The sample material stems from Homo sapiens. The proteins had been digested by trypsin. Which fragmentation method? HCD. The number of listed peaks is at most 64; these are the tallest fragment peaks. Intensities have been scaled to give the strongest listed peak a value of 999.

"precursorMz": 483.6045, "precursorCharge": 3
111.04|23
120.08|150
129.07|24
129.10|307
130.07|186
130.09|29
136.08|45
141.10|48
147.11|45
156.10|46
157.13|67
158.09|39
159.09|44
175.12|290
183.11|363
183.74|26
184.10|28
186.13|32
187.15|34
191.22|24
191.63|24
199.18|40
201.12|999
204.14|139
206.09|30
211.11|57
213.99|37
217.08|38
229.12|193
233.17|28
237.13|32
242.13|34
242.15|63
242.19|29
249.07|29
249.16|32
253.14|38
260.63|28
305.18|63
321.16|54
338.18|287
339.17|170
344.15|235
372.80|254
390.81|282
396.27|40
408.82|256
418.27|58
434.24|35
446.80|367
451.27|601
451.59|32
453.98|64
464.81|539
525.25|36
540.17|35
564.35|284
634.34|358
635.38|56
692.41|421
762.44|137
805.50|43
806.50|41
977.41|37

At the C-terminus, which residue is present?
Arginine, written R.

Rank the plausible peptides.
EVQWTLGAILYR - 99%

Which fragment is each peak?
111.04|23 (?)
120.08|150 (?)
129.07|24 (GA internal)
129.10|307 (?)
130.07|186 (?)
130.09|29 (?)
136.08|45 (Imm-Y)
141.10|48 (?)
147.11|45 (?)
156.10|46 (?)
157.13|67 (?)
158.09|39 (y1-NH3)
159.09|44 (Imm-W)
175.12|290 (y1)
183.11|363 (?)
183.74|26 (?)
184.10|28 (?)
186.13|32 (?)
187.15|34 (?)
191.22|24 (?)
191.63|24 (?)
199.18|40 (?)
201.12|999 (a2)
204.14|139 (?)
206.09|30 (?)
211.11|57 (b2-H2O)
213.99|37 (?)
217.08|38 (?)
229.12|193 (b2)
233.17|28 (?)
237.13|32 (?)
242.13|34 (?)
242.15|63 (LGA internal)
242.19|29 (?)
249.07|29 (?)
249.16|32 (?)
253.14|38 (?)
260.63|28 (?)
305.18|63 (?)
321.16|54 (y2-NH3)
338.18|287 (y2)
339.17|170 (b3-H2O)
344.15|235 (?)
372.80|254 (?)
390.81|282 (?)
396.27|40 (?)
408.82|256 (?)
418.27|58 (?)
434.24|35 (y3-NH3)
446.80|367 (?)
451.27|601 (y3)
451.59|32 (?)
453.98|64 (?)
464.81|539 (?)
525.25|36 (b4-H2O)
540.17|35 (?)
564.35|284 (y4)
634.34|358 (?)
635.38|56 (?)
692.41|421 (y6)
762.44|137 (?)
805.50|43 (y7)
806.50|41 (?)
977.41|37 (?)

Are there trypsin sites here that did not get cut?
Zero missed sites.

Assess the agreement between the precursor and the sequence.
The theoretical value, m/z 483.6014, yields a relative error of +6.4 ppm.

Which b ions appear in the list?
b2.